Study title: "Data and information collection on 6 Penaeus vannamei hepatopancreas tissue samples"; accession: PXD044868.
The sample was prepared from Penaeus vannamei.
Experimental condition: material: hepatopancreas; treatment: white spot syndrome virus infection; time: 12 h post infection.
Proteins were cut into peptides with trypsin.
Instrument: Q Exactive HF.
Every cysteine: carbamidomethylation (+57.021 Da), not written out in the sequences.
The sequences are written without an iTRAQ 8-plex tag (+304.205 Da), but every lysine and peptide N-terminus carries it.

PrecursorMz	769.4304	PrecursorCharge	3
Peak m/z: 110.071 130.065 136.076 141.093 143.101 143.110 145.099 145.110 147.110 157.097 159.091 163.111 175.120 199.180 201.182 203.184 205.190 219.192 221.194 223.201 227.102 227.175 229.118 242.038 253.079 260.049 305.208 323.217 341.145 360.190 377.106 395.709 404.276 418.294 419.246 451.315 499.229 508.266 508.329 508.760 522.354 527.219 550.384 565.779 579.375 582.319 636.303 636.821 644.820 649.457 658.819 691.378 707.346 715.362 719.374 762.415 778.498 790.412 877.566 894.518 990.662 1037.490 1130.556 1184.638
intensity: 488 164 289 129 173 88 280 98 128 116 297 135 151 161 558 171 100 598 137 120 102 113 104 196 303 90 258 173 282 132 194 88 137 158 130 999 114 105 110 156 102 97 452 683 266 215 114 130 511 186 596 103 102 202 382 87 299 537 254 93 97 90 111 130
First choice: NYHAPENWLVEVVK - 99%
Calculated mass: 2305.2680 Da | Mass error: +0.6 ppm | Matched intensity: 50% | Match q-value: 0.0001 | Precursor neutral mass: 2305.269 Da | Peptide ends: one end was not made by the enzyme | Order taken from the database: N1-Y2, P5-E6
Identified fragments: 110.071 is immonium H, 136.076 is immonium Y, 159.091 is immonium W, 227.102 is internal PE, 229.118 is internal VE, 341.145 is internal PEN, 360.190 is b3(2+), 395.709 is b4(2+), 451.315 is y1, 508.760 is b6(2+), 550.384 is y2, 565.779 is b7(2+), 582.319 is b2, 649.457 is y3, 658.819 is b8(2+), 691.378 is a3, 715.362 is b9(2+), 719.374 is b3, 762.415 is a4, 778.498 is y4, 790.412 is b4, 877.566 is y5, 990.662 is y6, 1130.556 is b7